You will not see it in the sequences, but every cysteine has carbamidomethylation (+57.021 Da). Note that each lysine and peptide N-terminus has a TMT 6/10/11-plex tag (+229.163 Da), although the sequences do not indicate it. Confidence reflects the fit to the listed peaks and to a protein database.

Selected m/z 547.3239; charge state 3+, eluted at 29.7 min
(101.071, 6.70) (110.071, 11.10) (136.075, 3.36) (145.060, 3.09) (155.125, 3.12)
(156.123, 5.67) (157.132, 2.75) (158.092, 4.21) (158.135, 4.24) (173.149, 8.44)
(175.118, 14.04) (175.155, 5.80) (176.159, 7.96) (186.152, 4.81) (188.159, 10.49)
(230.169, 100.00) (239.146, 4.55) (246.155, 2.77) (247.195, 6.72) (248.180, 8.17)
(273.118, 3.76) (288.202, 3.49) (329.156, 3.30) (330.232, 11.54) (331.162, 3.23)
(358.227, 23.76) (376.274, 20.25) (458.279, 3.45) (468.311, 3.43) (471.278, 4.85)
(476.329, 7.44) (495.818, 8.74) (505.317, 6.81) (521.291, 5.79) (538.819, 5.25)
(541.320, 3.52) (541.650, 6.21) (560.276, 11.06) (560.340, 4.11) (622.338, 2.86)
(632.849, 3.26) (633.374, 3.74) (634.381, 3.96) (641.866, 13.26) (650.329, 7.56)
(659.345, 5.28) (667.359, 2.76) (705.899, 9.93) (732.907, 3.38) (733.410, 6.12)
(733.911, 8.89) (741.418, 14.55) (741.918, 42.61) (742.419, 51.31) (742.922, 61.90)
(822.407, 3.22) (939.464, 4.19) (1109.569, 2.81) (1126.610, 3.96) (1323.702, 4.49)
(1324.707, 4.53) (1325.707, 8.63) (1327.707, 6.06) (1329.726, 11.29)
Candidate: QYEKQEK
Assignment confidence: confident
Elemental formula: C65[13C]12H125N14[15N]3O21; Error: -3.1 ppm; Matched intensity: 36%; Bonds covered: 6 of 6; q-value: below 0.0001; Organism: Mus musculus; Neutral mass: 1638.950 Da; Order not shown by the fragments: none
Annotated peaks:
101.071 Imm-Q
136.075 Imm-Y
230.169 cleaved tag
330.232 a1
358.227 b1
376.274 y1
495.818 y4++
505.317 y2
521.291 b2
541.320 precursor-H2O+++
541.650 precursor-NH3+++
560.340 y5++
622.338 a3
632.849 b6++
633.374 y3
641.866 y6++
650.329 b3

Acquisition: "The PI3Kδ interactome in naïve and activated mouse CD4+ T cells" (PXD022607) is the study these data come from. The specimen is from Mus musculus. Sample conditions: material: CD4+ T cell blasts; extract: streptavidin affinity purification; mixed: p110δ-AviTag vs control pull-down, unstimulated vs TCR-stimulated. Digestion was done with trypsin. The instrument in this experiment was Q Exactive Plus; ions were fragmented by HCD.